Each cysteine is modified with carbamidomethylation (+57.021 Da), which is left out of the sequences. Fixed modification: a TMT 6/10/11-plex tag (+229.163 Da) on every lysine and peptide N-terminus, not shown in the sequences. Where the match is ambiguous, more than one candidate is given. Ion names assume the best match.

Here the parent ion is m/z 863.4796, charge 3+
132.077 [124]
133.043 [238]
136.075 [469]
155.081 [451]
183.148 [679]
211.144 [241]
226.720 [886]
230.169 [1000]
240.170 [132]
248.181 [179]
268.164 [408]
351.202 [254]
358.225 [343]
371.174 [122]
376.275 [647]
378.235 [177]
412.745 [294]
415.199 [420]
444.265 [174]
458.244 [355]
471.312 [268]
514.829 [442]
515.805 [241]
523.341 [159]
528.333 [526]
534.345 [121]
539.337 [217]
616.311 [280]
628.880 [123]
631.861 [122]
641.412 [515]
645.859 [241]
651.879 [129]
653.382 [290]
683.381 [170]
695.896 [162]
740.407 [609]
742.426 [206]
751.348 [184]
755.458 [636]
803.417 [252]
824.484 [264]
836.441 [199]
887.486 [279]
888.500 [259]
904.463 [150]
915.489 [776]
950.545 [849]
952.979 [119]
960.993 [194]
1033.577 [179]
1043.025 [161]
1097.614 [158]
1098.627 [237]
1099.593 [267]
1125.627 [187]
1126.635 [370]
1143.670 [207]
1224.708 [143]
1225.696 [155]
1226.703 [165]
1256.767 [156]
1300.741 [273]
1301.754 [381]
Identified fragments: {"y1": 376.275, "y2": 539.337, "y3": 653.382, "y4": 740.407, "y6": 950.545, "b1": 358.225, "b2": 471.312, "b3": 528.333, "b4": 641.412, "b5": 755.458, "b6": 915.489, "b8": 1125.627, "b9": 1224.708, "y7-CH4SO": 1033.577, "y10-CH4SO": 1300.741, "a6": 887.486, "internal PGI": 268.164, "internal CPI": 371.174, "internal PGIM[Oxidation]": 415.199, "C(cam) immonium": 133.043, "Y immonium": 136.075, "tag ion": 230.169, "a6 M+1": 888.500, "b9 M+1": 1225.696, "b9 M+2": 1226.703, "y10-CH4SO M+1": 1301.754}
Candidate sequences:
1) QIGINCPIVPGIM[Oxidation]PISNYK	0.99
Molecular formula: C111[13C]8H196N26[15N]2O31S2
Monoisotopic mass: 2587.4272 Da
Explained intensity: 53%
Cleavages seen: 13 of 18
Residues the ladder does not order: P7-I8, P10-M13, P14-I15

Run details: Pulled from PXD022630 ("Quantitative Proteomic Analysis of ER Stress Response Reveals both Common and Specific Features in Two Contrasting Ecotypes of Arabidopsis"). The sample is from Arabidopsis thaliana. Recorded for this sample: material: whole seedlings. Digestion of the proteins employed trypsin. Run on Q Exactive, fragmented with HCD.